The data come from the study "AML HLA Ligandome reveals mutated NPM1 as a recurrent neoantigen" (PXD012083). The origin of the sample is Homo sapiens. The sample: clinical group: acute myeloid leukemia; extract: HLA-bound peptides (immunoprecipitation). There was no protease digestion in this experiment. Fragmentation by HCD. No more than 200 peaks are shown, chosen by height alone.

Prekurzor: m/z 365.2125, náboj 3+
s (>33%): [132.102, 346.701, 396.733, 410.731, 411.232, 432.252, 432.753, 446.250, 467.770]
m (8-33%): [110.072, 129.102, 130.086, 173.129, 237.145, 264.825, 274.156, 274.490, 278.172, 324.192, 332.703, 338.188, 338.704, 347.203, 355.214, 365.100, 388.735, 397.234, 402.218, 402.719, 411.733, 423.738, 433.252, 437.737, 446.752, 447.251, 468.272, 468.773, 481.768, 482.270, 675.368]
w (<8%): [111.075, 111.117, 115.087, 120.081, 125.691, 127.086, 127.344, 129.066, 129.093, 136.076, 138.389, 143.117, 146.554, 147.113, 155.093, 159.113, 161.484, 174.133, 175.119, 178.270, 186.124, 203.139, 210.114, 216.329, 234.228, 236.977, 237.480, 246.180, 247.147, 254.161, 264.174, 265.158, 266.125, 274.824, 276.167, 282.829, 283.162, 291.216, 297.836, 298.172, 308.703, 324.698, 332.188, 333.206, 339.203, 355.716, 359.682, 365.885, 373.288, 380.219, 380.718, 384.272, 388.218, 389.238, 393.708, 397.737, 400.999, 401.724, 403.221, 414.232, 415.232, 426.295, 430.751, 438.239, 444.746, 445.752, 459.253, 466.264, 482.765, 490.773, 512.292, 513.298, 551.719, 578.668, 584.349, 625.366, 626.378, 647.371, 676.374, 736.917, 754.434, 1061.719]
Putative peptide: IRREHQAAL [secure, 99%]
Mods: none; Formula: C46H80N18O13; Precursor error: +0.4 ppm; Backbone bonds with an ion: 7 of 8; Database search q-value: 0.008; Protein match: Abnormal spindle-like microcephaly-associated protein (ASPM, Q8IZT6); Species: Homo sapiens; Neutral mass: 1092.616 Da; Stretches of unproven order: none
Peak annotations: 410.731 (b6++) | 346.701 (b5++) | 446.250 (b7++) | 411.232 (b6++ 13C) | 132.102 (y1) | 347.203 (b5++ 13C) | 110.072 (immonium H) | 446.752 (b7++ 13C) | 402.218 (b6-NH3++) | 481.768 (b8++) | 402.719 (b6-NH3++ 13C) | 482.270 (b8++ 13C) | 447.251 (b7++ 13C2) | 338.188 (b5-NH3++) | 437.737 (b7-NH3++) | 411.733 (b6++ 13C2) | 278.172 (b4++) | 675.368 (b5-NH3) | 266.125 (int. HQ) | 676.374 (b5-NH3 13C) | 438.239 (b7-NH3++ 13C) | 203.139 (y2) | 490.773 (y8++) | 401.724 (b6-H2O++) | 426.295 (b3) | 403.221 (b6-NH3++ 13C2) | 111.075 (immonium H 13C) | 127.086 (b2-NH3++)